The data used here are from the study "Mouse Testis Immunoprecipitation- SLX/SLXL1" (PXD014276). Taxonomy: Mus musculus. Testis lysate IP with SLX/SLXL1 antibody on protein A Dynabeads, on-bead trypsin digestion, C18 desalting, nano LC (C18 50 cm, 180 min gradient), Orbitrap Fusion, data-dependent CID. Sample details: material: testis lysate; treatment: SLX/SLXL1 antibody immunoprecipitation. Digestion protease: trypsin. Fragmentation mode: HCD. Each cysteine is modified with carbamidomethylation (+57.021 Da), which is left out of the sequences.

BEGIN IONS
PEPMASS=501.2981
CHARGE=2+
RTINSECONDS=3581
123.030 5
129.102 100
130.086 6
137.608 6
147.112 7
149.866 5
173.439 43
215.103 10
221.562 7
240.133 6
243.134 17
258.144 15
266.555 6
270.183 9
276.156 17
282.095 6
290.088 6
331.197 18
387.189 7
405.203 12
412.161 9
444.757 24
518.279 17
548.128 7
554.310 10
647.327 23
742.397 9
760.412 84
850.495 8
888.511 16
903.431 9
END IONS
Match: LKLELEEK, 99%
Formula: C45H80N10O15
Calculated mass: 1000.5805 Da
Error: +1.2 ppm
Matched intensity: 68%
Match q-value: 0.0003
Stretches of unproven order: none
Marked peaks: y1 (147.11) | y2 (276.16) | y3 (405.20) | y4 (518.28) | y5 (647.33) | y6 (760.41) | y7 (888.51) | y7++ (444.76) | y1-H2O (129.10) | y1-NH3 (130.09) | y2-H2O (258.14) | y3-H2O (387.19) | y6-H2O (742.40) | internal LE (243.13)